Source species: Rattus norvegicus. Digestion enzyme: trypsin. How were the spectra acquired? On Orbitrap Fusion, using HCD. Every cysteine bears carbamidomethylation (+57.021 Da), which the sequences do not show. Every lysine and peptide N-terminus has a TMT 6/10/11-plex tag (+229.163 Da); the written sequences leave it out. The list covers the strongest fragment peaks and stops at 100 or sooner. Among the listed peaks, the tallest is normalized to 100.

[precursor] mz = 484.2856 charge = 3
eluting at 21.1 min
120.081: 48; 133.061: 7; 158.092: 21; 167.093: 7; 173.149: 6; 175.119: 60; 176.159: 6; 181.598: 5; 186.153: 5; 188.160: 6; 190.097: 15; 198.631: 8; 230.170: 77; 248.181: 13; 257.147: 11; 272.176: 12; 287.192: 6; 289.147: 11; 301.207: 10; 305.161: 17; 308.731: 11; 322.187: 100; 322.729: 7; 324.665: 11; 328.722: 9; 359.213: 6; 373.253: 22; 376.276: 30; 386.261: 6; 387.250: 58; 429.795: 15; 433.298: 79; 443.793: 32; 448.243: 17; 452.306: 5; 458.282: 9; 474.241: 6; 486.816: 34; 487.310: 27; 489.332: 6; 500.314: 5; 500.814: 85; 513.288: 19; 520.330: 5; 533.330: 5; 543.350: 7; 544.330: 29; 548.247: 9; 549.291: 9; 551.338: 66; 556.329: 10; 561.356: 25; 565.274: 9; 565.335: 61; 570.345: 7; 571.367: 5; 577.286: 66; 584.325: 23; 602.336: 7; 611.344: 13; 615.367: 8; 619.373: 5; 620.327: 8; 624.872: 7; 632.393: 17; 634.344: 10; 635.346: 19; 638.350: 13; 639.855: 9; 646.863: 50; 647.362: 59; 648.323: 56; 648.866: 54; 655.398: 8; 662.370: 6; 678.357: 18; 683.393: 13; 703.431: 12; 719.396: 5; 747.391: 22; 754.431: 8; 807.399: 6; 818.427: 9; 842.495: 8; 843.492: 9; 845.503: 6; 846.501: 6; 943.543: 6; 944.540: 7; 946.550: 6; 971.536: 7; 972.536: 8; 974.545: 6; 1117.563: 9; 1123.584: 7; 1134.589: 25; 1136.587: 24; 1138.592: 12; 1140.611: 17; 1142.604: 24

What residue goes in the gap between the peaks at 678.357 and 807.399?
The separation is 129.042, consistent with glutamate (E) at residue mass 129.043.

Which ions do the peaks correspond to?
175.119 [y1], 322.187 [y2], 565.274 [y4], 678.357 [y5], 807.399 [y6], 287.192 [b1], 322.729 [b2^2], 387.250 [b3^2], 443.793 [b4^2], 500.814 [b5^2], 565.335 [b6^2], 158.092 [y1-NH3], 305.161 [y2-NH3], 548.247 [y4-NH3], 556.329 [b6-H2O^2], 120.081 [imm F], 230.170 [cleaved tag]

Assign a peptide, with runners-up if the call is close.
GKELNEFR
Confidence: very high
Lower-ranked matches: none found